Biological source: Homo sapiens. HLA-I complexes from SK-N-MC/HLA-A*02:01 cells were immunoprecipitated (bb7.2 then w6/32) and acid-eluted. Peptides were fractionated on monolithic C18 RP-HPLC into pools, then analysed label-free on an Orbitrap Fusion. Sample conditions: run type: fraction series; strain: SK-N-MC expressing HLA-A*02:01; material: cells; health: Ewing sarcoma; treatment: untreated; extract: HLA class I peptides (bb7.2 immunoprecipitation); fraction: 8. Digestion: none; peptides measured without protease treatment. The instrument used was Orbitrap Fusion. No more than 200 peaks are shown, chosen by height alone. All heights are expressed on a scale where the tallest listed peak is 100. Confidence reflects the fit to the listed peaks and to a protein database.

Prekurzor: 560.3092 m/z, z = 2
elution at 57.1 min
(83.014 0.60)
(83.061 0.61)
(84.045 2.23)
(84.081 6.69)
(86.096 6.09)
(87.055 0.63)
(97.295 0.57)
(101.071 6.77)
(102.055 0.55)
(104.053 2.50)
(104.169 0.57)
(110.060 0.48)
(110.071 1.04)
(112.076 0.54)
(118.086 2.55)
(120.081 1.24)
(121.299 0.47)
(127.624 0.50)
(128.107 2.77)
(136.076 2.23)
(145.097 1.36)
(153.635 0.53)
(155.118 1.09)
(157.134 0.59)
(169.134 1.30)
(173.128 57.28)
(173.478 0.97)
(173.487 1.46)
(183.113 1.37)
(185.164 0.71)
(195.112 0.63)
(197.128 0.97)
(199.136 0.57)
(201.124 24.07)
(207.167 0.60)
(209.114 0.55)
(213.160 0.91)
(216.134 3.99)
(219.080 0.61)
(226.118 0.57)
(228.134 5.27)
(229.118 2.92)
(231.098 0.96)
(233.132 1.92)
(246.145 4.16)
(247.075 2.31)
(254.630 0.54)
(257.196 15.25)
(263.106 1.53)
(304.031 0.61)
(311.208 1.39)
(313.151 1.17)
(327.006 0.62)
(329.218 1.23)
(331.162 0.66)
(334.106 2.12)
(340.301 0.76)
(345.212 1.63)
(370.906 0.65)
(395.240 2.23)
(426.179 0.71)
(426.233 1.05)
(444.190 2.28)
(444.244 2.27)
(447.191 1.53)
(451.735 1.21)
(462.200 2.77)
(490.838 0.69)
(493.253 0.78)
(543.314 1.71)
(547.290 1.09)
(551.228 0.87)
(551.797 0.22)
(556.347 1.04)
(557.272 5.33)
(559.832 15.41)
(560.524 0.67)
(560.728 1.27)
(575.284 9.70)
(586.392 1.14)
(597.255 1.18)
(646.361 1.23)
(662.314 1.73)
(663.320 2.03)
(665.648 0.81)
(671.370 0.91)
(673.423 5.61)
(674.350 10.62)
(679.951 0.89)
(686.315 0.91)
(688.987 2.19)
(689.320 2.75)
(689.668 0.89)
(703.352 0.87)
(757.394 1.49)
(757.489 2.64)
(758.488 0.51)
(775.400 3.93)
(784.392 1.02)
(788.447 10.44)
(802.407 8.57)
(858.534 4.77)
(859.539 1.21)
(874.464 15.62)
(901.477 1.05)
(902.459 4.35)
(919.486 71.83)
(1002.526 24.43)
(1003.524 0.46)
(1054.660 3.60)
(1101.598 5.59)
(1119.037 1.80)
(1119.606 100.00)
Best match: TVMDSKIVQV, 99%
Elemental formula: C48H86N12O16S; Mass error: +2.9 ppm; Explained intensity: 73%; Backbone bonds with an ion: 8 of 9; Order not shown by the fragments: T1-V2
Assignments: [(84.045, "Imm-Q-NH3"), (84.081, "Imm-K-NH3"), (86.096, "Imm-L/I"), (101.071, "Imm-Q"), (104.053, "Imm-M"), (118.086, "y1"), (173.128, "a2"), (183.113, "b2-H2O"), (185.164, "internal IV-CO"), (201.124, "b2"), (213.160, "internal IV"), (216.134, "internal SK"), (219.080, "internal MD-CO"), (228.134, "y2-H2O"), (229.118, "y2-NH3"), (246.145, "y2"), (247.075, "internal MD"), (311.208, "internal SKI-H2O"), (313.151, "internal DSK-H2O"), (329.218, "internal SKI"), (331.162, "internal DSK"), (334.106, "internal MDS"), (345.212, "y3"), (444.244, "internal DSKI"), (447.191, "b4"), (451.735, "y8-NH3(2+)"), (462.200, "internal MDSK"), (493.253, "b9-NH3(2+)"), (551.797, "p-NH3(2+)"), (586.392, "y5"), (662.314, "b6"), (673.423, "y6"), (757.394, "b7-H2O"), (775.400, "b7"), (788.447, "y7"), (874.464, "b8"), (901.477, "y8-H2O"), (902.459, "y8-NH3"), (919.486, "y8"), (1002.526, "b9"), (1003.524, "b9 isotope"), (1119.606, "p")]